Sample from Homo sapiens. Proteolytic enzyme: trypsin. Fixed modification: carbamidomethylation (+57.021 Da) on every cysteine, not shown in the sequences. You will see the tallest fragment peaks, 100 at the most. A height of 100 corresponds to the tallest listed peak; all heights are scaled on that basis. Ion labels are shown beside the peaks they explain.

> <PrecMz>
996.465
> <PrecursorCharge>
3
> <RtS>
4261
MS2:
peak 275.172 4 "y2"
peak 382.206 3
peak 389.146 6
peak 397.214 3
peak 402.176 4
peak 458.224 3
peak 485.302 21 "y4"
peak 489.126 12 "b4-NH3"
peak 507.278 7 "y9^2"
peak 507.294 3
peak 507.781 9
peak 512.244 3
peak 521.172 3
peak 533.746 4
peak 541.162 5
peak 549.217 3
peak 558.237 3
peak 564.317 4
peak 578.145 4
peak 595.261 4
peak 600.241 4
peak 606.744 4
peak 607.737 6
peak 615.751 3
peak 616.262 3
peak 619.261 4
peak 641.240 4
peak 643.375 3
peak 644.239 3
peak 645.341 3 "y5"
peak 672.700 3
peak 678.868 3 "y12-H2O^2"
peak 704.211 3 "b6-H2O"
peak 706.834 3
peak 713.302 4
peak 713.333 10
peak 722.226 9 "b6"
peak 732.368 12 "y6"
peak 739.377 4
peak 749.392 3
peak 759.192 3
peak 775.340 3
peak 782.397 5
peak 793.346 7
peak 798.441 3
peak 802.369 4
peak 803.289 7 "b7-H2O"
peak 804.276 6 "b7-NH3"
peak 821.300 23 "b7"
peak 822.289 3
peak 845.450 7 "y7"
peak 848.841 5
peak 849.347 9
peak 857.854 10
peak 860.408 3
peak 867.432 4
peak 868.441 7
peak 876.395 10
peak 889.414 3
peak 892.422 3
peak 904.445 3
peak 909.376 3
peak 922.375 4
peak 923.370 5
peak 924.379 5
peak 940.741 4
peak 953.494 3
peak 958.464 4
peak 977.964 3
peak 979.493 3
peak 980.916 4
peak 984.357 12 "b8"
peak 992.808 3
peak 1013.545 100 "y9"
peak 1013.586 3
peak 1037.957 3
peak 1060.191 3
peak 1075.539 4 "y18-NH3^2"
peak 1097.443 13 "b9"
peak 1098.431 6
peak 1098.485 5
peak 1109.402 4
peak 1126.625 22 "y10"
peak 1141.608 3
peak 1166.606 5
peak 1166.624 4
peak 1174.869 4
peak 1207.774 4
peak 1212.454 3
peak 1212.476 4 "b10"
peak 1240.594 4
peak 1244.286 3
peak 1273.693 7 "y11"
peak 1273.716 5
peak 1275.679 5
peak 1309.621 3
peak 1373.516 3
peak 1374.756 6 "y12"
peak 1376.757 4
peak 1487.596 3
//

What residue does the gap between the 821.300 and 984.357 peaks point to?
The difference is 163.057, which corresponds to tyrosine (Y), residue mass 163.063.

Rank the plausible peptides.
QCGCSEVYLDCLQTFLPALSCPLQK, probability 99%

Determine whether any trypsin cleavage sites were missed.
Missed cleavages: none.